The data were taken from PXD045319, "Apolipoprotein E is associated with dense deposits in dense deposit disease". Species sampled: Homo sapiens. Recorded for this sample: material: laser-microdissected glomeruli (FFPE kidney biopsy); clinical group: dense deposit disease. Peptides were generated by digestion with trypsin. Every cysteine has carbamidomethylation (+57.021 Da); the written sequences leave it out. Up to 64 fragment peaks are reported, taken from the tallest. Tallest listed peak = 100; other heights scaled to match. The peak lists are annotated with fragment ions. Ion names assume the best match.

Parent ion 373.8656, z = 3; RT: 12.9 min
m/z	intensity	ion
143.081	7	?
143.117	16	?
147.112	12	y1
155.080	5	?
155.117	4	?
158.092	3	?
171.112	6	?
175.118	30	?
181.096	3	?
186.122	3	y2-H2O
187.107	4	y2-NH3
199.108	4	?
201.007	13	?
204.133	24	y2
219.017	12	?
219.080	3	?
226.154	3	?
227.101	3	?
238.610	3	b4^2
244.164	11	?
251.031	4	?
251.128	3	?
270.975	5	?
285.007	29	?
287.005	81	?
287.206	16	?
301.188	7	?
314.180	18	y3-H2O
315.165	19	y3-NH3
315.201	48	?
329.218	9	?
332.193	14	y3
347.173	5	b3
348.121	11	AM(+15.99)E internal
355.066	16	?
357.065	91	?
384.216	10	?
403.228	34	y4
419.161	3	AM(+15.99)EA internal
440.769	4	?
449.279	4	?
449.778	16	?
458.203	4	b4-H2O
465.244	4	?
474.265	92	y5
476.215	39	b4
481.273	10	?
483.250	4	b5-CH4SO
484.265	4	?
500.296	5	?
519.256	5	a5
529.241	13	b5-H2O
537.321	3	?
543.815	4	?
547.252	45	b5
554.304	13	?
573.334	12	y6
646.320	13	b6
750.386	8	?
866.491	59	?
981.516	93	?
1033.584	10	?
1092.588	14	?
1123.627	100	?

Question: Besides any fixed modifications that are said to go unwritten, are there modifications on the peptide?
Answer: Yes, the following: oxidation on M3.

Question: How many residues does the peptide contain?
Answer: It has 11 residues.

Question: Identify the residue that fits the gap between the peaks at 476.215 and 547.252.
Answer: For a gap of 71.037, the match is alanine (A), with residue mass 71.037.

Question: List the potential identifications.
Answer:
* KAM(+15.99)EAVAAQGK: very strong

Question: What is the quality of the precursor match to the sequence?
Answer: The theoretical value, m/z 373.8657, yields a relative error of -0.4 ppm.

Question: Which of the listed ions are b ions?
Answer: b3, b4, b5 and b6.